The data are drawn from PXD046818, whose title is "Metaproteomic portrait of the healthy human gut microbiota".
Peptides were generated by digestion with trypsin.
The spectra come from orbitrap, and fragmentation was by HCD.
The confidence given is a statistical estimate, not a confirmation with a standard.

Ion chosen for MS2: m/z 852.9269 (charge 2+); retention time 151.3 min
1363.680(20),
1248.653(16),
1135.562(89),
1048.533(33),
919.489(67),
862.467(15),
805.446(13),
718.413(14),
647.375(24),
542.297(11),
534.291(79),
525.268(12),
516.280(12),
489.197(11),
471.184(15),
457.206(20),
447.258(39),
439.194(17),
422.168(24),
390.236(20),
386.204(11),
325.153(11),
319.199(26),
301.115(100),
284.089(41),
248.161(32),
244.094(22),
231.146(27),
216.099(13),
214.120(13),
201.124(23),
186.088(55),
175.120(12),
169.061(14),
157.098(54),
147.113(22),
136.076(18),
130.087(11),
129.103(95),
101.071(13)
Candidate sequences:
1. GVGQDISEGGSAISGAATK 0.99
Elemental formula: C69H117N21O29
Theoretical neutral mass: 1703.8326 Da
Error: +3.9 ppm
Intensity explained: 83%
Bond coverage: 17 of 18
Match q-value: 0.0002
Fragment assignments: 147.113 (y1); 248.161 (y2); 319.199 (y3); 390.236 (y4); 447.258 (y5); 534.291 (y6); 647.375 (y7); 718.413 (y8); 805.446 (y9); 862.467 (y10); 919.489 (y11); 1048.533 (y12); 1135.562 (y13); 1248.653 (y14); 1363.680 (y15); 157.098 (b2); 214.120 (b3); 457.206 (b5); 130.087 (y1-NH3); 516.280 (y6-H2O); 325.153 (b4-NH3); 439.194 (b5-H2O); 129.103 (a2); 186.088 (internal GQ); 201.124 (internal IS); 216.099 (internal GSA); 244.094 (internal QD); 301.115 (internal GQD); 101.071 (immonium Q)